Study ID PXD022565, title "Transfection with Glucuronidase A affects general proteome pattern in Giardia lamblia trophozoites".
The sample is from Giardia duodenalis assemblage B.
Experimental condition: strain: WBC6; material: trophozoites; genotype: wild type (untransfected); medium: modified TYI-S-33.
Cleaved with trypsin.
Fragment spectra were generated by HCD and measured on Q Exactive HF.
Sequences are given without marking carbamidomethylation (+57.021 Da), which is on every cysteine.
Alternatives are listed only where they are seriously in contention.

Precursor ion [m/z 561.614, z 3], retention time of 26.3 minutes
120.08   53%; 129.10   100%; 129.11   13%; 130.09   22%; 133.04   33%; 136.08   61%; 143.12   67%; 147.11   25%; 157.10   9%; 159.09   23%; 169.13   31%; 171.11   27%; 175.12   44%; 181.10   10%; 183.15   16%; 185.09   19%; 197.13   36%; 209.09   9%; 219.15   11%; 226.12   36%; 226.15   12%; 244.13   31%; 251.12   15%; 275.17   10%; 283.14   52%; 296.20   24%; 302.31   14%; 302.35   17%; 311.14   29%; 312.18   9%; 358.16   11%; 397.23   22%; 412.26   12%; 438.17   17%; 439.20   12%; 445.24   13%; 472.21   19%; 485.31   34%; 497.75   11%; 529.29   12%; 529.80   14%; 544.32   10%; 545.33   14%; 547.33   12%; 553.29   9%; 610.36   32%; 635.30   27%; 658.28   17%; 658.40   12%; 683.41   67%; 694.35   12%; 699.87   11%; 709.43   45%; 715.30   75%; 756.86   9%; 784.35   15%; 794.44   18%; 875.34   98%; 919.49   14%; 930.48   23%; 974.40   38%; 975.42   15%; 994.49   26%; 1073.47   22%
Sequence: AVDKPVVVCGWCHR [99%]
Mods: only the fixed ones
Molecular formula: C73H115N23O19S2
Share of listed intensity explained: 39%
Bond coverage: 10 of 13
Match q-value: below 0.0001
Observed mass: 1681.820 Da
Order not shown by the fragments: A1-V2, D3-K4, P5-V6
Fragment ions:
129.11	imm. R
133.04	imm. C(cam)
143.12	a2
159.09	imm. W
171.11	b2
175.12	y1
296.20	int PVV
312.18	y2
358.16	y5²⁺
438.17	y6²⁺
472.21	y3
610.36	b6
635.30	y10²⁺
658.28	y4
709.43	b7
715.30	y5
756.86	y12²⁺
875.34	y6
974.40	y7
1073.47	y8